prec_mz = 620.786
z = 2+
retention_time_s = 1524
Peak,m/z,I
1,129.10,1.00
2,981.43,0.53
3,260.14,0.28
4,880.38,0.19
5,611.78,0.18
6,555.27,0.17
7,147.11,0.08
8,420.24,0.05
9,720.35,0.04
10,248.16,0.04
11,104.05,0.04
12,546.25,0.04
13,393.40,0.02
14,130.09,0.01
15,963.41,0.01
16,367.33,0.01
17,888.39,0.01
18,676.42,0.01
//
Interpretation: MKTC[Carbamidomethyl]NADATTK 99%
Modified residues: carbamidomethylation on C4
Chemical formula: C48H85N15O19S2
Calculated mass: 1239.5588 Da
Matched intensity: 98%
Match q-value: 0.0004
Protein match: Phosphate starvation-inducible protein, PSIF (PP_4851, Q88DH4)
Location: 78-88
Organism: Pseudomonas putida
Precursor neutral mass: 1239.557 Da
Residues the ladder does not order: N5-D7, A8-T9
Matched peaks: 129.10 (y1-H2O), 981.43 (y9), 260.14 (b2), 880.38 (y8), 611.78 (parent-H2O(2+)), 555.27 (y10(2+)), 147.11 (y1), 420.24 (y4), 720.35 (y7), 248.16 (y2), 104.05 (M immonium), 546.25 (y10-H2O(2+)), 130.09 (y1-NH3), 963.41 (y9-H2O)

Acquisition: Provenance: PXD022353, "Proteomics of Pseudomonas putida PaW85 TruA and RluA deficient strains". Derived from Pseudomonas putida KT2440. The digesting enzyme was trypsin. The experiment used LTQ Orbitrap XL as its mass spectrometer.